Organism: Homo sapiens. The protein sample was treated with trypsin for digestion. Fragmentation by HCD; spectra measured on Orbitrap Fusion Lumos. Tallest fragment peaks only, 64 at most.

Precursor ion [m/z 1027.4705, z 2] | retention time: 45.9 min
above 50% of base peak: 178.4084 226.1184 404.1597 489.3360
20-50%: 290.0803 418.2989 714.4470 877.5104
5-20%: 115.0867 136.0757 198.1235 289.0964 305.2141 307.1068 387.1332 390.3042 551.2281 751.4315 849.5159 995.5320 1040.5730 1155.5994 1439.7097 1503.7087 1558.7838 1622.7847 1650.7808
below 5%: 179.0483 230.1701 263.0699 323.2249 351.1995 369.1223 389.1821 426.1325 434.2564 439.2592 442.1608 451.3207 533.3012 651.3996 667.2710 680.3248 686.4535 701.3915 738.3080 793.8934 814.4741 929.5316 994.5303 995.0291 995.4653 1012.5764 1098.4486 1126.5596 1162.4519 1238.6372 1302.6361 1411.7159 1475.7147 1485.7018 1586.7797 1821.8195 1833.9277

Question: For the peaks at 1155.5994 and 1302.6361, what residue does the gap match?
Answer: The gap comes to 147.0367. The residue that fits is methionine (M) with oxidation, residue mass 147.0354.

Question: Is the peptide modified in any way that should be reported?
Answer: Yes, it bears a TMTpro tag on the N-terminus, oxidation on M8 and carbamidomethylation on C14.

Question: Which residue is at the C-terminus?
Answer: The residue is cysteine (C).

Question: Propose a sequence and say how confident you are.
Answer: (tmtpro)-IAPQYYDM(ox)SNFPQC(cam)
Confidence: very high, 99%

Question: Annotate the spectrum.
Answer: 404.1597 (y3), 226.1184 (int PQ), 489.3360 (b2), 418.2989 (b1), 714.4470 (b4), 877.5104 (b5), 290.0803 (y2-NH3), 1155.5994 (b7), 387.1332 (y3-NH3), 289.0964 (y2-H2O), 1040.5730 (b6), 1439.7097 (b10-CH4SO), 307.1068 (y2), 198.1235 (int PQ-CO), 390.3042 (a1), 1503.7087 (b10), 551.2281 (y4), 849.5159 (a5), 136.0757 (immonium Y), 305.2141 (cleaved tag), 1650.7808 (b11), 1622.7847 (a11), 667.2710 (int PQYYD), 1012.5764 (a6), 179.0483 (y1), 1586.7797 (b11-CH4SO), 263.0699 (int DM(ox)), 995.4653 (p-CH4SO^2), 1238.6372 (b8-CH4SO), 442.1608 (int YYD), 389.1821 (int PQY), 1302.6361 (b8), 426.1325 (int YDM(ox)), 1475.7147 (a10), 1485.7018 (b10-H2O), 686.4535 (a4)